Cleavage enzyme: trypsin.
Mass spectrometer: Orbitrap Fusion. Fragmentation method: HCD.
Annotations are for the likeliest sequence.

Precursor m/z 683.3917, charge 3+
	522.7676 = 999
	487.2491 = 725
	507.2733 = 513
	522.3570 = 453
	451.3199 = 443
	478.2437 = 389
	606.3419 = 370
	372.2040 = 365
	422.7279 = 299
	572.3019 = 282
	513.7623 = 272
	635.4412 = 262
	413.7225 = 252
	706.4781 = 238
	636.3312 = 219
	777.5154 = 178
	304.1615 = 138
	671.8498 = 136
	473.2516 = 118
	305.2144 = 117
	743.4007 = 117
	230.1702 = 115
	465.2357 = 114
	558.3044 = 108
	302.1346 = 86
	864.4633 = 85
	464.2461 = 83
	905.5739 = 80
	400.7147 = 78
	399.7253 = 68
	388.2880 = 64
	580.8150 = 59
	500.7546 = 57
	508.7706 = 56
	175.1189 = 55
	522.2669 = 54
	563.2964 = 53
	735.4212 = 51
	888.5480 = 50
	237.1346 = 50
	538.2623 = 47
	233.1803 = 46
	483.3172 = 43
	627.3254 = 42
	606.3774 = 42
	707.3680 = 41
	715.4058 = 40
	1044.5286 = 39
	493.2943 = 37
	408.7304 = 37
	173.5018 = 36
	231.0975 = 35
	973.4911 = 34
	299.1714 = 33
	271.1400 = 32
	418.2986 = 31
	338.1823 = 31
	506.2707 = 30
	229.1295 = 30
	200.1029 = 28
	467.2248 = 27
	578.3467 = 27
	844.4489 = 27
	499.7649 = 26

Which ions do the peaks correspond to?
451.3199 y(1) +K(tmtpro)
522.3570 y(2) +A
635.4412 y(3) +L
706.4781 y(4) +A
777.5154 y(5) +A
905.5739 y(6) +Q
507.2733 b(2) +(tmtpro)-SD
606.3419 b(3) +V
743.4007 b(4) +H
372.2040 b(4)++
844.4489 b(5) +T
422.7279 b(5)++
973.4911 b(6) +E
487.2491 b(6)++
1044.5286 b(7) +A
522.7676 b(7)++
572.3019 b(8)++ +V
636.3312 b(9)++ +Q
671.8498 b(10)++ +A
707.3680 b(11)++ +A
888.5480 y(6)-NH3
413.7225 b(5)-H2O++
478.2437 b(6)-H2O++
513.7623 b(7)-H2O++
563.2964 b(8)-H2O++
627.3254 b(9)-H2O++
578.3467 a(3)
715.4058 a(4)
200.1029 QA internal
231.0975 TE internal
237.1346 VH internal
271.1400 QAA internal
299.1714 AVQ internal
302.1346 TEA internal
338.1823 VHT internal
467.2248 VHTE internal
305.2144 cleaved tag

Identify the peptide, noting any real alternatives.
(tmtpro)-SDVHTEAVQAALAK(tmtpro) (confident, 99%)

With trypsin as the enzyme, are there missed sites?
None.

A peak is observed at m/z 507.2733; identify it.
m/z 507.2733: b(2), the first 2 residues (SD), charge 1+.

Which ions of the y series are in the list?
y1, y2, y3, y4, y5 and y6.